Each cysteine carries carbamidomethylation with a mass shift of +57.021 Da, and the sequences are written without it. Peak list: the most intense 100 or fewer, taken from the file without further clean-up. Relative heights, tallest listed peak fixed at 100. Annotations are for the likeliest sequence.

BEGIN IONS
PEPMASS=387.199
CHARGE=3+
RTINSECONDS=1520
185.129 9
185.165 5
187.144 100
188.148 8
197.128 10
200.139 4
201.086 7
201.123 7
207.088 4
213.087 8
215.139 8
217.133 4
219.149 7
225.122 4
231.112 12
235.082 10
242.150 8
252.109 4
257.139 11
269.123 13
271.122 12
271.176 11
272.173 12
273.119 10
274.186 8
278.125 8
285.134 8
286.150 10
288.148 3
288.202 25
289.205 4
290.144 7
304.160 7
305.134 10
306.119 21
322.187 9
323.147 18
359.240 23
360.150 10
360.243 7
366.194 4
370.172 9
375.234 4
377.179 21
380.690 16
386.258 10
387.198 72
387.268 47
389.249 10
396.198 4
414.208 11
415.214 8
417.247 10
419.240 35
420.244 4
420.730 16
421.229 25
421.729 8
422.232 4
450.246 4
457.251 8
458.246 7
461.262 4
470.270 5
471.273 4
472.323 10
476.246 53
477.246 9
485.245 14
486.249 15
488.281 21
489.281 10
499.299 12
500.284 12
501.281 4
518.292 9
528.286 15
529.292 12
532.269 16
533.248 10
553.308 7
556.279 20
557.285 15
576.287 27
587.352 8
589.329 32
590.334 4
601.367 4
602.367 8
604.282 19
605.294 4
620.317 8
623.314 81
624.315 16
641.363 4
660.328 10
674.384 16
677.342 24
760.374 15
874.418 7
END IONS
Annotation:
290.144: y2 +DR
377.179: y3 +S
476.246: y4 +V
623.314: y5 +F
760.374: y6 +H
380.690: y6++
874.418: y7 +N
215.139: b2 +TI
273.119: y2-NH3
360.150: y3-NH3
197.128: b2-H2O
187.144: a2
387.198: p+++
323.147: ANH internal
188.148: a2 iso1
477.246: y4 iso1
624.315: y5 iso1
Rank 1: TIANHFVSDR (confidence 99%)
PTMs: none
Elemental formula: C50H78N16O16
Intensity explained: 34%
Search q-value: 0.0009
Protein match: Protein SDA1 (LMXM_17_1370, E9ARB0)
Residues: 385-394
Organism: Leishmania mexicana

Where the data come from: Source organism: Leishmania mexicana MHOM/GT/2001/U1103. Experimental condition: strain: MHOM/GT/2001/U1103 Cas9 T7; material: flagellar skeletons (axonemes) of promastigotes; genotype: parental (Cas9 T7); extract: detergent- and salt-insoluble flagellar skeleton fraction. Digestion protease: trypsin. Spectra from Q Exactive, fragmentation method HCD.